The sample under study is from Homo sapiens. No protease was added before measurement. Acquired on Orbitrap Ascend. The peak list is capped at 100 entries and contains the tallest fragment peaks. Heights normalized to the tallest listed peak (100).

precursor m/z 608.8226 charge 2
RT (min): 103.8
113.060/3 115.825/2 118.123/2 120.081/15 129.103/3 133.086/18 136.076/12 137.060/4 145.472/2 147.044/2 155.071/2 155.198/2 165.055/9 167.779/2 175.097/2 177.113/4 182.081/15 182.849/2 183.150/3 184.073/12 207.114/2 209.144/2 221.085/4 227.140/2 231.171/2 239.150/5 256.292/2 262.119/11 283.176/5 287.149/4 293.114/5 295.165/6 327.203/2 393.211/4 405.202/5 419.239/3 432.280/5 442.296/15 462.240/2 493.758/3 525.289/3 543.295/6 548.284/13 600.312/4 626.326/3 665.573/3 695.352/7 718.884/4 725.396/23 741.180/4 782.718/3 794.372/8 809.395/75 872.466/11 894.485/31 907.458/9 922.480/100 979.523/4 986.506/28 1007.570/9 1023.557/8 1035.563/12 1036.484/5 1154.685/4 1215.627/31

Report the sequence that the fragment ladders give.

The precursor's neutral mass is 1215.631 Da, given m/z 608.8226 and charge 2+.

b ladder as read from the N-terminus, with a proton (1.007) as the base:
b? 419.239: +418.232 = residues left unassigned
b? 548.284: +129.045 = E
b? 695.352: +147.068 = F
b? 809.395: +114.043 = N
b? 922.480: +113.085 = L/I
b? 1035.563: +113.083 = L/I
Subtract the last b ion from the whole peptide (MH+, less water): 163.06 = Y

The steps fix {418.232}EFNLLY, where a mass stands for residues that they leave open. L = Leu or Ile.

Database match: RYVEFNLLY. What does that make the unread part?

RYV weighs 418.233, for the gap of 418.232.
The whole peptide comes to 1215.629 Da, against 1215.631 measured.

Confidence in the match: 0.99
Marked peaks: 120.081 is immonium F, 136.076 is immonium Y, 182.081 is y1, 262.119 is internal FN, 295.165 is y2, 405.202 is b6(2+), 419.239 is b3, 548.284 is b4, 600.312 is precursor-17(2+), 695.352 is b5, 809.395 is b6, 894.485 is a7, 922.480 is b7, 1007.570 is a8, 1035.563 is b8